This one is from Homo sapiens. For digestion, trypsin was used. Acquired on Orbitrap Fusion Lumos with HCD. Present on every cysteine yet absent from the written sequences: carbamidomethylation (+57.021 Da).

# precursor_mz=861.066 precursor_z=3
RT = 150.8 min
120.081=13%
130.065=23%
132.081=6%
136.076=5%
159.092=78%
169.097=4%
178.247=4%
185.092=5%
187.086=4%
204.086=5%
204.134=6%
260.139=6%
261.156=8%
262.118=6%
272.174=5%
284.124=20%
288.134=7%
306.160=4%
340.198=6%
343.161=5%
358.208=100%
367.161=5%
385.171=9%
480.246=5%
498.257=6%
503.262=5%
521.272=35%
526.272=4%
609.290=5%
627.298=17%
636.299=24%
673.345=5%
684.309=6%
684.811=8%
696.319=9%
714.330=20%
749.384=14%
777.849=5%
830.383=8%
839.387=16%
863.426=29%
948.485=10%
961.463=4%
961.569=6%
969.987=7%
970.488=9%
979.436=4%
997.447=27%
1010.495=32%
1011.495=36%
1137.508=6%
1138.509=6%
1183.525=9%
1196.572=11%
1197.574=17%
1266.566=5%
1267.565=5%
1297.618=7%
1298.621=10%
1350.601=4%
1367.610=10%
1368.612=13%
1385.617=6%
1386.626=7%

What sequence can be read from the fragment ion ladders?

Given a precursor m/z of 861.066 and a charge of 3+, the neutral mass equals 2580.176 Da.

y series, C-terminal end first, starting from the mass of water plus a proton (19.018):
y2 204.134: +185.116 = perhaps G + K (order unknown)
y3 261.156: +57.022 = G
y4 358.208: +97.052 = P
y5 521.272: +163.064 = Y
y6 636.299: +115.027 = D
y7 749.384: +113.085 = L/I
y8 863.426: +114.042 = N
y9 1010.495: +147.069 = F
y10 1196.572: +186.077 = W
y11 1297.618: +101.046 = T
Difference between MH+ and the last y ion: 1283.57 = an unread stretch

b series, read from the N-terminus, beginning at a proton (1.007):
b2 169.097: +168.090 = perhaps A + P (order unknown)
b3 284.124: +115.027 = D
b4 385.171: +101.047 = T
b5 498.257: +113.086 = L/I
b6 627.298: +129.041 = E
b7 714.330: +87.032 = S
b? 997.447: +283.117 = perhaps P + W (order unknown)
b? 1183.525: +186.078 = W
b? 1385.617: +202.092 = perhaps A + M, or T + T (order unknown)

Between the cleavages of b 1183.525 and y 1297.618, by the precursor mass: 101.05 = T

The steps fix <168.090>DTLES<283.117>WTTWFNLDYPG<185.116>, where a mass stands for residues that they leave open. Each L may be isoleucine.

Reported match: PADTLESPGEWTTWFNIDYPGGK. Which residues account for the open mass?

Gap 168.090 -> PA (168.090)
Gap 283.117 -> PGE (283.117)
Gap 185.116 -> GK (185.116)
Its calculated mass is 2580.181 Da, and the precursor gives 2580.176.

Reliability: 99%
What each peak is:
120.08,imm F
136.08,imm Y
159.09,imm W
169.10,b2
185.09,internal SP
204.13,y2
260.14,internal WT-28
261.16,y3
262.12,internal FN
284.12,b3
288.13,internal WT
340.20,y4-18
343.16,internal NID
358.21,y4
367.16,b4-18
385.17,b4
480.25,b5-18
498.26,b5
521.27,y5
609.29,b6-18
627.30,b6
636.30,y6
696.32,b7-18
714.33,b7
749.38,y7
863.43,y8
979.44,b10-18
997.45,b10
1010.50,y9
1011.50,y9 13C
1183.53,b11
1196.57,y10
1266.57,b12-18
1267.57,b12-18 13C
1297.62,y11
1298.62,y11 13C
1367.61,b13-18
1368.61,b13-18 13C
1385.62,b13
1386.63,b13 13C